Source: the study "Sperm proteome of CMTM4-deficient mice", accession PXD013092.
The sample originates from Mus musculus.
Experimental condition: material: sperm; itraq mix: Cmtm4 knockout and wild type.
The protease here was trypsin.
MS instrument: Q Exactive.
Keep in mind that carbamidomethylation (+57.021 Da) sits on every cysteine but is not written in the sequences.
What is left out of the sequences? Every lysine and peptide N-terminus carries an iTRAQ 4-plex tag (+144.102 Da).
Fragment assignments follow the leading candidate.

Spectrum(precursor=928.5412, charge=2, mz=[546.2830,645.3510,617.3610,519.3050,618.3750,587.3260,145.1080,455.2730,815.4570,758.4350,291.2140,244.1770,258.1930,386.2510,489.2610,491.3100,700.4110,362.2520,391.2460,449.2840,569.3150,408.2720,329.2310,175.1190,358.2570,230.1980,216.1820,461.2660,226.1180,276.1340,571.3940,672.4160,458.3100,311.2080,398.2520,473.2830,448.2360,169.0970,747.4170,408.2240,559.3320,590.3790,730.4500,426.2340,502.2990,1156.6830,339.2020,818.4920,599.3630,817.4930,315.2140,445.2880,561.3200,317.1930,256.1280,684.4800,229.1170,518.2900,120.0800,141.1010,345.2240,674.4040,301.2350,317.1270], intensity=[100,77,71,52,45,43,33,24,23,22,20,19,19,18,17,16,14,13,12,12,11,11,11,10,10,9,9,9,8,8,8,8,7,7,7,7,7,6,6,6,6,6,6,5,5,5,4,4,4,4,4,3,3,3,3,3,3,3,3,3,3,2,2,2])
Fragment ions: none made
Rank 1: no confident match